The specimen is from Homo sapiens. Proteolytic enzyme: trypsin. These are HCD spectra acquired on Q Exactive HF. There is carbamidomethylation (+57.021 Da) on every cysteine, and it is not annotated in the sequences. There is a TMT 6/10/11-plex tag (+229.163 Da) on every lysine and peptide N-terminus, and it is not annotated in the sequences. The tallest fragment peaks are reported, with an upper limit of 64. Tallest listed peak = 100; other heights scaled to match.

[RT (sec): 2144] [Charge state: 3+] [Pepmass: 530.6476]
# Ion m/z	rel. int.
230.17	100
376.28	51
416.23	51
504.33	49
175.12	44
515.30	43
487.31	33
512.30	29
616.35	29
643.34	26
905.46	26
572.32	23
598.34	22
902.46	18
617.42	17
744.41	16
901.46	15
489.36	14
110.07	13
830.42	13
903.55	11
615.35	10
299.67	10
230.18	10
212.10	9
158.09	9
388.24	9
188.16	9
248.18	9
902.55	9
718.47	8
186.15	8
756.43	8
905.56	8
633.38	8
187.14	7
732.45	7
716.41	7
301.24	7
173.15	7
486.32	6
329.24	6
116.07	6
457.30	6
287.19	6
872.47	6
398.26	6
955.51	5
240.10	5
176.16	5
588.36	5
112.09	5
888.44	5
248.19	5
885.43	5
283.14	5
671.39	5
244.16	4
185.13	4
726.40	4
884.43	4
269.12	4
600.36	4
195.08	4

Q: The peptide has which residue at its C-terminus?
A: Lysine (K)

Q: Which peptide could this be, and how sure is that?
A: GEVTQQTIQK
Match confidence: 0.99

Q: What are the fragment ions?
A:
- 376.28: y1
- 504.33: y2
- 617.42: y3
- 718.47: y4
- 287.19: b1
- 416.23: b2
- 515.30: b3
- 616.35: b4
- 744.41: b5
- 872.47: b6
- 486.32: y2-H2O
- 244.16: y2-NH3^2
- 598.34: b4-H2O
- 726.40: b5-H2O
- 955.51: b7-H2O
- 388.24: a2
- 487.31: a3
- 588.36: a4
- 716.41: a5
- 230.17: intact tag

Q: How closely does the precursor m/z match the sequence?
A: Theoretical m/z = 530.6469, thus error = +1.2 ppm.

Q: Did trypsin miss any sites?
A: None.

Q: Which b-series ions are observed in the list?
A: b1, b2, b3, b4, b5 and b6.

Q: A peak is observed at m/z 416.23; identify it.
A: Peak at m/z 416.23, assigned b2: the first 2 residues (GE), charge 1+.